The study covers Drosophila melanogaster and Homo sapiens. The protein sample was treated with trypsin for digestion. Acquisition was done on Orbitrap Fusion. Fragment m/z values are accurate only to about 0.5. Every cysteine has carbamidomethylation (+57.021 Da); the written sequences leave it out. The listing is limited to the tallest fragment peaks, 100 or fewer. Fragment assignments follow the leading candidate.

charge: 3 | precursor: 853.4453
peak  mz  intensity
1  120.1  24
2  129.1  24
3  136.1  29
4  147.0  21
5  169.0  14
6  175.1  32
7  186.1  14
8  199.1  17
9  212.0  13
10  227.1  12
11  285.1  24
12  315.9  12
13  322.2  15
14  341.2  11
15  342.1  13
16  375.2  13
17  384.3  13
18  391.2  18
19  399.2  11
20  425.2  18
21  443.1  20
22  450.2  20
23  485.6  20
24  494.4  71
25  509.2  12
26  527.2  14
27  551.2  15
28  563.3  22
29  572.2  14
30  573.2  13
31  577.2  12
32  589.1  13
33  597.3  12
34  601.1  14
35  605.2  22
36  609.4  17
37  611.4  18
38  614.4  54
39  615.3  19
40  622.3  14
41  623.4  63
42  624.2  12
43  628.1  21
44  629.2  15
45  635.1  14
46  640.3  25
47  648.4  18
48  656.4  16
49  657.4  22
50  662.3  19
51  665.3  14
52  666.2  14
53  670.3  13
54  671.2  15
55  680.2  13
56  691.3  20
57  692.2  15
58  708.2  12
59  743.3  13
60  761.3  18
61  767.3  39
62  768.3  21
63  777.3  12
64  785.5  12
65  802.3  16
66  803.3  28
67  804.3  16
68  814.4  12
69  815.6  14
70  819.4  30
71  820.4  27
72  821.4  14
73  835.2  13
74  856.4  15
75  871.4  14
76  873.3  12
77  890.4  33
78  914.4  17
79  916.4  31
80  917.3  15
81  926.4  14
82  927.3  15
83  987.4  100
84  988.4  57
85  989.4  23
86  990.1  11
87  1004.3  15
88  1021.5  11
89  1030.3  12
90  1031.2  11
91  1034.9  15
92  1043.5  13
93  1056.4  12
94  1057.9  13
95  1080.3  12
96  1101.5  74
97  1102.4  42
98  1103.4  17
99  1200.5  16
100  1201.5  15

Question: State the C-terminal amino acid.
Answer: Arginine, i.e. R.

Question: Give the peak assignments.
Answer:
  175.1 y1
  322.2 y2
  450.2 y3
  563.3 y4
  691.3 y5
  819.4 y6
  890.4 y7
  987.4 y8
  494.4 y8++
  1101.5 y9
  1200.5 y10
  657.4 y11++
  285.1 b2
  399.2 b3
  527.2 b4
  640.3 b5
  803.3 b6
  916.4 b7
  623.4 b11++
  835.2 b15++
  802.3 y6-NH3
  509.2 b4-H2O
  614.4 b11-H2O++
  136.1 immonium Y
  804.3 b6 iso1
  917.3 b7 iso1
  988.4 y8 iso1
  1102.4 y9 iso1
  1201.5 y10 iso1

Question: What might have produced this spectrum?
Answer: {"FHNQLYLGGNTLVNPAQQLQFR": "99%"}

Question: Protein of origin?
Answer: HL01030p (Lpt, Q9W1H0, Drosophila melanogaster), residues 1085 to 1106.

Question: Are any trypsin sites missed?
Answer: It has none.

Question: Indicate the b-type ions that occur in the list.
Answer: b2, b3, b4, b5, b6, b7, b11 and b15.

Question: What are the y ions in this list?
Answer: y1, y2, y3, y4, y5, y6, y7, y8, y9, y10 and y11.